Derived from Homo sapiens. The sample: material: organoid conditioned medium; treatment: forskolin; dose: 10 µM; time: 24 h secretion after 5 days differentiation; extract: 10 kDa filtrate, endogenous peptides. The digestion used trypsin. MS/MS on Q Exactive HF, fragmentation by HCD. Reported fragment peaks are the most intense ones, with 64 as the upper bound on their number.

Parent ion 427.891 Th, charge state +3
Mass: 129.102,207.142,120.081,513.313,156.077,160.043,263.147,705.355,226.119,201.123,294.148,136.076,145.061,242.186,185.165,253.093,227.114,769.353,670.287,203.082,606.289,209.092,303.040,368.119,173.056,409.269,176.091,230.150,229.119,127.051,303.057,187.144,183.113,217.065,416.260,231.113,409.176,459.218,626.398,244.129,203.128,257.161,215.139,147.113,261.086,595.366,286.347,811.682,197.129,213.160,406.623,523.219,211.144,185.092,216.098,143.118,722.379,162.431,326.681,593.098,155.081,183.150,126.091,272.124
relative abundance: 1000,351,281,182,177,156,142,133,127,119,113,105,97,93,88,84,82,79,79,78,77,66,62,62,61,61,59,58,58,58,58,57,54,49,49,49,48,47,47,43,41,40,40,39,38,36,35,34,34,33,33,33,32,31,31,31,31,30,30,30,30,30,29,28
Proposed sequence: DGVIKVFNDM[+15.9949]K [highly likely]
Modifications: oxidation on M10 | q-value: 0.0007 | Protein: Cofilin-1 (CFL1, P23528) | Location: 9-19 | Observed mass: 1280.651 Da | Cleavage: one end was not made by the enzyme
Marked peaks: 129.102 = y1-H2O | 120.081 = Imm-F | 705.355 = y6-CH4SO | 294.148 = y2 | 145.061 = a2 | 769.353 = y6 | 670.287 = y5 | 606.289 = y5-CH4SO | 173.056 = b2 | 230.150 = y2-CH4SO | 409.176 = y3 | 459.218 = y4-CH4SO | 244.129 = a3 | 147.113 = y1 | 523.219 = y4 | 272.124 = b3